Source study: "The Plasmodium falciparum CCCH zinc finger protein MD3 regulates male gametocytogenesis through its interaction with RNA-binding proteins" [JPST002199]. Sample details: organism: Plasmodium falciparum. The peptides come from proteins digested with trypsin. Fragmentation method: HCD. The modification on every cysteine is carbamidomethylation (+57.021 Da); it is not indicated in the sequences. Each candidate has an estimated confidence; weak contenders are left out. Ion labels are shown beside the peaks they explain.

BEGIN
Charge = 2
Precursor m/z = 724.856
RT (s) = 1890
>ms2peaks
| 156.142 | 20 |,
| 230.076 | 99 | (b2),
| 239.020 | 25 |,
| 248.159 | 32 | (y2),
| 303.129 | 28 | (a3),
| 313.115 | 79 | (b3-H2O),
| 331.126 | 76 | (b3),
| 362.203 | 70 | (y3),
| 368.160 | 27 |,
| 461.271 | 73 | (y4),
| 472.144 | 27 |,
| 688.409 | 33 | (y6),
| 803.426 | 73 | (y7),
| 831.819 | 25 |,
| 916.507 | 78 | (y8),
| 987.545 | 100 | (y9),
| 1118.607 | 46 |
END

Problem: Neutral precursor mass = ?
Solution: Using (m/z − 1.00728) × 2, the mass is 1447.697 Da.

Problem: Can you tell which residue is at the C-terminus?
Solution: It is lysine (K).

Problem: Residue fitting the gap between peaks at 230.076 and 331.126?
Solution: Delta = 101.050; match: threonine (T) (residue mass 101.048).

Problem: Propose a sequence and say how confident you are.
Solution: DNTMAIDNIVNTK
P(correct): 99%

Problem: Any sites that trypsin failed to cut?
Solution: No missed cleavages.

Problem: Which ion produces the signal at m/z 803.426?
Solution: The peak at m/z 803.426 is y7: the last 7 residues (DNIVNTK), charge 1+.